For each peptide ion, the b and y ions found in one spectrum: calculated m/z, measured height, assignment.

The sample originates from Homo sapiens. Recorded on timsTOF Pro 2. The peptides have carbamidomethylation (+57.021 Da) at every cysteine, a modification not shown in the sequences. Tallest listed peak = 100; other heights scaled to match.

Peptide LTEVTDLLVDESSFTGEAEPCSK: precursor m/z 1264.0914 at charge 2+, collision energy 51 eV
- 491.228 60 <y4+>
- 544.298 52 <b5+>
- 620.271 70 <y5+>
- 772.409 24 <b7+>
- 984.561 100 <b9+>
- 1543.622 10 <y14+>

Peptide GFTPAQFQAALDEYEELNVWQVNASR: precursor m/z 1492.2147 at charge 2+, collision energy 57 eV
- 546.299 50 <y5+>
- 674.358 79 <y6+>
- 860.437 100 <y7+>
- 877.420 65 <b8+>
- 948.457 51 <b9+>
- 959.506 85 <y8+>
- 1019.495 78 <b10+>
- 1073.549 55 <y9+>

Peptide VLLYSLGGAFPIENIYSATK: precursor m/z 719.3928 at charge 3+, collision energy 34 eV
- 326.244 39 <b3+>
- 406.230 43 <y4+>
- 568.303 100 <y10++>
- 569.293 39 <y5+>
- 576.339 25 <b5+>
- 641.838 45 <y11++>
- 746.445 17 <b7+>
- 790.920 59 <y15++>
- 796.420 62 <y7+>
- 803.466 31 <b8+>
- 874.503 31 <b9+>
- 925.463 6 <y8+>
- 1021.572 12 <b10+>
- 1038.547 17 <y9+>
- 1135.599 27 <y10+>

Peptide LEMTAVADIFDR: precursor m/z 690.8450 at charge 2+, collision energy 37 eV
- 243.134 100 <b2+>
- 374.174 17 <b3+>
- 437.214 22 <y3+>
- 475.222 21 <b4+>
- 546.259 29 <b5+>
- 550.298 76 <y4+>
- 645.328 13 <b6+>
- 665.325 51 <y5+>
- 716.365 15 <b7+>
- 736.362 76 <y6+>
- 831.392 20 <b8+>
- 835.431 96 <y7+>
- 906.468 51 <y8+>
- 1007.516 68 <y9+>
- 1091.544 3 <b10+>
- 1138.556 64 <y10+>
- 1267.599 34 <y11+>

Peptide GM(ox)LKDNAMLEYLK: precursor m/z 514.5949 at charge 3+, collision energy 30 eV
- 260.197 32 <y2+>
- 318.148 23 <b3+>
- 398.717 32 <y6++>
- 423.260 34 <y3+>
- 552.303 40 <y4+>
- 561.270 20 <b5+>
- 612.818 28 <y10++>
- 665.387 100 <y5+>
- 669.360 25 <y11++>
- 675.313 48 <b6+>
- 746.350 37 <b7+>
- 796.427 30 <y6+>
- 867.464 14 <y7+>
- 877.391 17 <b8+>
- 981.507 15 <y8+>
- 1096.534 20 <y9+>
- 1119.517 20 <b10+>

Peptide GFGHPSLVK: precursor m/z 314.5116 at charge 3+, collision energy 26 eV
- 292.135 3 <b6++>
- 359.265 30 <y3+>
- 369.219 48 <y7++>
- 446.297 32 <y4+>
- 543.350 100 <y5+>
- 680.409 19 <y6+>

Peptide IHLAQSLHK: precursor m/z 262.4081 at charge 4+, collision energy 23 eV
- 251.150 100 <b2+>
- 284.172 24 <y2+>
- 397.256 21 <y3+>
- 484.288 45 <y4+>
- 683.383 35 <y6+>

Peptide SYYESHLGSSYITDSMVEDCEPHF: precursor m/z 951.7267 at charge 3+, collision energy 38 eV
- 400.198 58 <y3+>
- 467.174 84 <y7++>
- 516.708 80 <y8++>
- 543.209 73 <b4+>
- 556.238 43 <b10++>
- 582.228 79 <y9++>
- 694.312 80 <b12++>
- 744.836 100 <b13++>
- 790.324 54 <y13++>
- 804.298 61 <y6+>
- 845.865 82 <b15++>
- 880.384 40 <b7+>
- 911.385 53 <b16++>
- 933.341 39 <y7+>
- 1032.409 42 <y8+>
- 1111.469 58 <b10+>
- 1274.532 34 <b11+>
- 1365.509 24 <y11+>
- 1466.556 43 <y12+>